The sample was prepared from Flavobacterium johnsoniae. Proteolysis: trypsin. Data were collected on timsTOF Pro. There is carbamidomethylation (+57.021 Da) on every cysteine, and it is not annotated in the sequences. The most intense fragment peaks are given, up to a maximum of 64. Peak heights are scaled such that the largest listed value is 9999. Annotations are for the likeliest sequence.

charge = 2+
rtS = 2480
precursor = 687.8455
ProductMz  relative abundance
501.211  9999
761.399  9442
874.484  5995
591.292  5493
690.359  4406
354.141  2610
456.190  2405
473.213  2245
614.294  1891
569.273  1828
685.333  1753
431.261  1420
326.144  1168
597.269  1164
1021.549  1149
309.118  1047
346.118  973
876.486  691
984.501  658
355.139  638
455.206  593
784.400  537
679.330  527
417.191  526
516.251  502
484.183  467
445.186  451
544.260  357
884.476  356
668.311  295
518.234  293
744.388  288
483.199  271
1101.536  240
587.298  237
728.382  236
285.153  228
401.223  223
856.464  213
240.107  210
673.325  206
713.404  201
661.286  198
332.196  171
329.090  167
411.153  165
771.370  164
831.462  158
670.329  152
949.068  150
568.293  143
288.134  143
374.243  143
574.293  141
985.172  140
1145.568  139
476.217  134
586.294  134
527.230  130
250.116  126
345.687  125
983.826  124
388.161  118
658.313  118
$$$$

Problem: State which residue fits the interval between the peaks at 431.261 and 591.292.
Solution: Difference 160.031, in line with cysteine (C) with carbamidomethylation (residue mass 160.031).

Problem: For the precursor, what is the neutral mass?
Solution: The m/z less the proton mass (1.00728), all multiplied by 2, is 1373.676 Da.

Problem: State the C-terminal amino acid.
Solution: Lysine, i.e. K.

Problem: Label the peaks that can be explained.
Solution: 374.24: y3; 431.26: y4; 591.29: y5; 690.36: y6; 345.69: y6^2; 761.40: y7; 874.48: y8; 1021.55: y9; 568.29: y10^2; 354.14: b4; 501.21: b5; 614.29: b6; 685.33: b7; 784.40: b8; 673.33: y6-17; 483.20: b5-18; 484.18: b5-17; 597.27: b6-17; 668.31: b7-17; 326.14: a4; 473.21: a5; 679.33: precursor-17^2; 332.20: FLA internal; 346.12: CGQ internal; 445.19: VCGQ internal

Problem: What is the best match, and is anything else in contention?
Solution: (pyro)-QGANFLAVCGQVK, 99%

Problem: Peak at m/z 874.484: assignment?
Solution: Ion y8 is the peak at m/z 874.484: the last 8 residues (LAVCGQVK), charge 1+.